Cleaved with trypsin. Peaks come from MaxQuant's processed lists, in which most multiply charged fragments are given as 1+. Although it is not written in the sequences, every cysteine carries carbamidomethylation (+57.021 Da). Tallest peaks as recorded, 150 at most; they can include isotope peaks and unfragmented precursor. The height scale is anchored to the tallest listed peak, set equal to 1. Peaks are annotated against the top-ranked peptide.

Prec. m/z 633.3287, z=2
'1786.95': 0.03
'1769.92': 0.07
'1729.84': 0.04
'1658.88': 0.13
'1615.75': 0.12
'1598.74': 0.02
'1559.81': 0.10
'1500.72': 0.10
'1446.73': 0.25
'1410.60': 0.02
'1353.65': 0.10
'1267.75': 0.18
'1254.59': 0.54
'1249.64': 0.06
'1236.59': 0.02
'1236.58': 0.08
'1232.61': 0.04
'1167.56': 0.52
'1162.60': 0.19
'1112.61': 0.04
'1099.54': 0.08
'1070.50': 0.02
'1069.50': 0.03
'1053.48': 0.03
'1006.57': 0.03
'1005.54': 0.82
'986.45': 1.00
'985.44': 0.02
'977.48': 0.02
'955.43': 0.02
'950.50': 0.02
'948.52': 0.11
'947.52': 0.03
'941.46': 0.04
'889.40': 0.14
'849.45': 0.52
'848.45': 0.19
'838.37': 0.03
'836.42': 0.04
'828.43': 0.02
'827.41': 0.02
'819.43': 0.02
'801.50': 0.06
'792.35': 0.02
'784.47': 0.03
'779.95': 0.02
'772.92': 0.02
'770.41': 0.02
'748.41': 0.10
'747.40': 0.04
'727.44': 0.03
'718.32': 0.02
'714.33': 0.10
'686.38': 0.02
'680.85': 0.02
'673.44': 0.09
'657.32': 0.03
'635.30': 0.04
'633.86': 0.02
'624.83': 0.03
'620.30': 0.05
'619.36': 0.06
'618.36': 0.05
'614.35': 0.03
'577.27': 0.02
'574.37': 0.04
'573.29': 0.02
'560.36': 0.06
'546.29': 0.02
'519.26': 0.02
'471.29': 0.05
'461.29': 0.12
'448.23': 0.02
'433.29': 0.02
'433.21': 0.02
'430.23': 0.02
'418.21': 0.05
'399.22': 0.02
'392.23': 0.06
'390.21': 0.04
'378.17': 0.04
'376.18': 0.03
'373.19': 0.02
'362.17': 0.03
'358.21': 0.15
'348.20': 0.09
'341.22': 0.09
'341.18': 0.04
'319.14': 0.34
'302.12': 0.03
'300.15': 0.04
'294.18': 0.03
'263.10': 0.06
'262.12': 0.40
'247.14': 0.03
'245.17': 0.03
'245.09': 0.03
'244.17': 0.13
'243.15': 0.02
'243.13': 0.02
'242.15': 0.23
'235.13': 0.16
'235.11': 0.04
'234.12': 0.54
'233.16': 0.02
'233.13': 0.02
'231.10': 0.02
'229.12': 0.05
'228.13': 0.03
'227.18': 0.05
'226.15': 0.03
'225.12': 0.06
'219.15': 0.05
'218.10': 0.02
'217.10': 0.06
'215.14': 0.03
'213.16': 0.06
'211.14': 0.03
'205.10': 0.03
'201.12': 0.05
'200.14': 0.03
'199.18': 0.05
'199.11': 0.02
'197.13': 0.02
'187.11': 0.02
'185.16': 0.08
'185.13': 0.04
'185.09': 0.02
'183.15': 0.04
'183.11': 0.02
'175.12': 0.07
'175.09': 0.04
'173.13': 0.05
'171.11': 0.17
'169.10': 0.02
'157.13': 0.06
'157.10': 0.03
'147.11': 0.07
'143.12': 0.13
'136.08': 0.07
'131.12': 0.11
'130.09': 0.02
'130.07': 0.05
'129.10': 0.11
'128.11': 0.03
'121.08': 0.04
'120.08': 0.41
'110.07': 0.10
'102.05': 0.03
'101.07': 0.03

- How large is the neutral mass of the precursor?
  1264.643 Da, where the mass equals 2 times (m/z − 1.00728).

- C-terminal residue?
  Lysine, i.e. K.

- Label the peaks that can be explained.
  - 147.11: y1 +K
- 244.17: y2 +P
- 358.21: y3 +N
- 471.29: y4 +I
- 618.36: y5 +F
- 747.40: y6 +E
- 848.45: y7 +T
- 947.52: y8 +V
- 262.12: b2 +NF
- 319.14: b3 +G
- 418.21: b4 +V
- 519.26: b5 +T
- 129.10: y1-H2O
- 130.09: y1-NH3
- 226.15: y2-H2O
- 341.18: y3-NH3
- 245.09: b2-NH3
- 302.12: b3-NH3
- 234.12: a2
- 390.21: a4
- 378.17: internal-TEF
- 102.05: E immonium
- 120.08: F immonium
- 121.08: F immonium 13C
- 235.13: a2 13C
- 245.17: y2 13C

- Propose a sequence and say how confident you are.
  NFGVTEFINPK
Probability: 0.99

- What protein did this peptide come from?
  S-(hydroxymethyl)glutathione dehydrogenase (LOC104239734, A0A1U7Y0I8, Nicotiana sylvestris), residues 237 to 247.

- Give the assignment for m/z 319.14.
  m/z 319.14 = b3; the first 3 residues (NFG), charge 1+.

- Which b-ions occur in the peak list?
  b2, b3, b4 and b5.

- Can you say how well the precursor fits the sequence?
  Error in ppm: -1.8 (calculated m/z 633.3299).